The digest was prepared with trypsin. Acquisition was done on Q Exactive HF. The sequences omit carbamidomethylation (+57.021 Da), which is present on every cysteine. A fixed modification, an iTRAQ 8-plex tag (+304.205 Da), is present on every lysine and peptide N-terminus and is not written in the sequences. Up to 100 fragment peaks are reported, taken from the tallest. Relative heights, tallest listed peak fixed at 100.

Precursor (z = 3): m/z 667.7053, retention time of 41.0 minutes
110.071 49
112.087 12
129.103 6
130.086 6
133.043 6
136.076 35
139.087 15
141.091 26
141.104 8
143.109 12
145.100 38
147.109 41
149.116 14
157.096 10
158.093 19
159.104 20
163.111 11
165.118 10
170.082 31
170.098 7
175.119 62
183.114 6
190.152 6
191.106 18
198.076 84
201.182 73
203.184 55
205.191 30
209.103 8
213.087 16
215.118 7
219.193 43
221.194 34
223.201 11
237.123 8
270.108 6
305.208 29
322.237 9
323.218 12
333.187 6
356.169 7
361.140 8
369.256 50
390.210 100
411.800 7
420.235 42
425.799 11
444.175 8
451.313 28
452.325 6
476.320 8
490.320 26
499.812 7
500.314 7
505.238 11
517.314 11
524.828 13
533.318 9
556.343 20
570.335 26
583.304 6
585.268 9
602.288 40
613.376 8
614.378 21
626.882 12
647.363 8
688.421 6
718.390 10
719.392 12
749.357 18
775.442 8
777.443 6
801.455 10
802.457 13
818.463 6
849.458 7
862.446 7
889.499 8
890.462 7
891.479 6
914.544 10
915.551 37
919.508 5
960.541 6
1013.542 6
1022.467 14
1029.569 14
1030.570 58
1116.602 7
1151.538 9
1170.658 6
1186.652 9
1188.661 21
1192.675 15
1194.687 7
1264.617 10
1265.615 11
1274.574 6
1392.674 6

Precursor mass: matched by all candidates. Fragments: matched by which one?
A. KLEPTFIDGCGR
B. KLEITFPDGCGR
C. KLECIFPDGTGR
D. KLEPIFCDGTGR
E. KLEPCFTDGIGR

C, that is, KLECIFPDGTGR. Ion types: b and y; matched: 7 for A, 7 for B, 15 for C, 10 for D and 7 for E.

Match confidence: almost certain, 99%
Assignments:
| m/z | ion |
|---|---|
| 112.087 | immonium R-NH3 |
| 133.043 | immonium C(cam) |
| 158.093 | y1-NH3 |
| 175.119 | y1 |
| 215.118 | y2-NH3 |
| 270.108 | int PDG |
| 333.187 | y3 |
| 369.256 | b1++ |
| 390.210 | y4 |
| 425.799 | b2++ |
| 490.320 | b3++ |
| 505.238 | y5 |
| 570.335 | b4++ |
| 585.268 | y6-NH3 |
| 602.288 | y6 |
| 626.882 | b5++ |
| 749.357 | y7 |
| 862.446 | y8 |
| 1022.467 | y9 |
| 1151.538 | y10 |
| 1264.617 | y11 |
| 1265.615 | y11 M+1 |